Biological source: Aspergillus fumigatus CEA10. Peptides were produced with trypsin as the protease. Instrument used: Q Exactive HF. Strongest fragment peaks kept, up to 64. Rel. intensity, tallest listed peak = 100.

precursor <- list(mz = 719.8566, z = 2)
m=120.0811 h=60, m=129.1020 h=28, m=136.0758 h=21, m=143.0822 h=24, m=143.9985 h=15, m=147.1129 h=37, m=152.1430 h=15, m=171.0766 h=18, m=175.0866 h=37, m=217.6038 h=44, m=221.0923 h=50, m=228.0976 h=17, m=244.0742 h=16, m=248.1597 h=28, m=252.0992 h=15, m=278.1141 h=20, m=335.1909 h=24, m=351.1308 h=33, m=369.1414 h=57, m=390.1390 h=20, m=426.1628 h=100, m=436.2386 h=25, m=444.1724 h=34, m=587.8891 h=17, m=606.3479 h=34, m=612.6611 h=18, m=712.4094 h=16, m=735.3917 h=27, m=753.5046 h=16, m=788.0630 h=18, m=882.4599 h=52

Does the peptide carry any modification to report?
Yes. Modification list: cyclisation to pyroglutamate on the N-terminus.

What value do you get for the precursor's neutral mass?
Result 1437.699 Da; calc: (m/z − 1.00728) × 2.

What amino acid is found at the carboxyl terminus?
That is lysine (K).

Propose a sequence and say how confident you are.
(pyro)-QSSTGLFEGLTSTK
Estimated probability: 99%

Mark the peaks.
120.0811 [immonium F] | 129.1020 [y1-H2O] | 147.1129 [y1] | 171.0766 [a2] | 248.1597 [y2] | 335.1909 [y3] | 369.1414 [b4-H2O] | 426.1628 [b5-H2O] | 436.2386 [y4] | 444.1724 [b5] | 606.3479 [y6] | 735.3917 [y7] | 882.4599 [y8]

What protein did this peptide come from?
Uncharacterized protein (KXV57_001559, A0A8H4I9K6), residues 76 to 89.